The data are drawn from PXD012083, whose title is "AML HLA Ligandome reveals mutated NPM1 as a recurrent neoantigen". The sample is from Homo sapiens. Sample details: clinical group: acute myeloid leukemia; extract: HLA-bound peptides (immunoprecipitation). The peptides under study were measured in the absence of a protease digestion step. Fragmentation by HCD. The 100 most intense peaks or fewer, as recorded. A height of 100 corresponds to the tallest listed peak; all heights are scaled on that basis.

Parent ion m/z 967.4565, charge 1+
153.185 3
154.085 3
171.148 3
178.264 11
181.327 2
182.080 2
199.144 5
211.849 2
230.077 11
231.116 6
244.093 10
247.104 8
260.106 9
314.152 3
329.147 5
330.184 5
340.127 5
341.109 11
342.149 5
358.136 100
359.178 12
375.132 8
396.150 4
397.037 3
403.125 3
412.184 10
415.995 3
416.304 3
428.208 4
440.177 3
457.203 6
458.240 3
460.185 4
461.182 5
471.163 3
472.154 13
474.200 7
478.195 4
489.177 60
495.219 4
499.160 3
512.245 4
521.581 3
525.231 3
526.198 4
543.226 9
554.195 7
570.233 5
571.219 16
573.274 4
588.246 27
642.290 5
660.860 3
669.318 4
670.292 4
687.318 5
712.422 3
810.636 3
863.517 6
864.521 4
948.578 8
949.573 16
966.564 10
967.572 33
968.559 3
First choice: NDQMVVVY (confidence 0.98)
Modifications: none | Theoretical neutral mass: 966.4481 Da | Error: +1.2 ppm | Backbone bonds with an ion: 6 of 7 | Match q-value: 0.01 | Source protein: 26S proteasome non-ATPase regulatory subunit 7 (PSMD7, P51665) | Measured neutral mass: 966.449 Da | Order not shown by the fragments: N1-D2
Peak labels: 182.080: y1; 230.077: b2; 358.136: b3; 489.177: b4; 588.246: b5; 687.318: b6; 471.163: b4-H2O; 472.154: b4-NH3; 570.233: b5-H2O; 571.219: b5-NH3; 670.292: b6-NH3; 461.182: a4; 171.148: internal VV-CO; 199.144: internal VV; 231.116: internal MV; 244.093: internal DQ; 260.106: internal QM; 330.184: internal MVV; 359.178: internal QMV; 375.132: internal DQM; 474.200: internal DQMV